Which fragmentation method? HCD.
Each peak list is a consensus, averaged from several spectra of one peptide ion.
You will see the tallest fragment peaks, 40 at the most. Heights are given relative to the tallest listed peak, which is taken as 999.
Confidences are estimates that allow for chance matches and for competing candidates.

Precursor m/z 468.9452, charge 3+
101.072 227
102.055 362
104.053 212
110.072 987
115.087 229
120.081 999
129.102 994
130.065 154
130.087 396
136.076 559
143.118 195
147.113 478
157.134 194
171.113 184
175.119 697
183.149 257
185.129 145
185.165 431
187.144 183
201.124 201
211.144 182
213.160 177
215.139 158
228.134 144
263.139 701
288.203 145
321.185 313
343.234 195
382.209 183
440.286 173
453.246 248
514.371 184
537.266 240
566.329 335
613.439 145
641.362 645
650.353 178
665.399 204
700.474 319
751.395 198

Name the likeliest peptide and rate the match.
PGVQALVVPGSGPVK (prob. 99%)

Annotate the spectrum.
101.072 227 Imm-Q
102.055 362 ?
104.053 212 ?
110.072 987 ?
115.087 229 ?
120.081 999 ?
129.102 994 y1-H2O
130.065 154 ?
130.087 396 y1-NH3
136.076 559 ?
143.118 195 ?
147.113 478 y1
157.134 194 ?
171.113 184 ?
175.119 697 ?
183.149 257 ?
185.129 145 ?
185.165 431 ?
187.144 183 ?
201.124 201 ?
211.144 182 ?
213.160 177 ?
215.139 158 ?
228.134 144 ?
263.139 701 ?
288.203 145 ?
321.185 313 y7^2+
343.234 195 y3
382.209 183 b4
440.286 173 ?
453.246 248 b5
514.371 184 ?
537.266 240 ?
566.329 335 b6
613.439 145 ?
641.362 645 y7
650.353 178 ?
665.399 204 b7
700.474 319 ?
751.395 198 ?

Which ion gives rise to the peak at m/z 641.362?
Peak m/z 641.362 -> y7: the last 7 residues (PGSGPVK), charge 1+.

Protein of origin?
3-isopropylmalate dehydratase large subunit (leuC, P0A6A6), residues 369 to 383.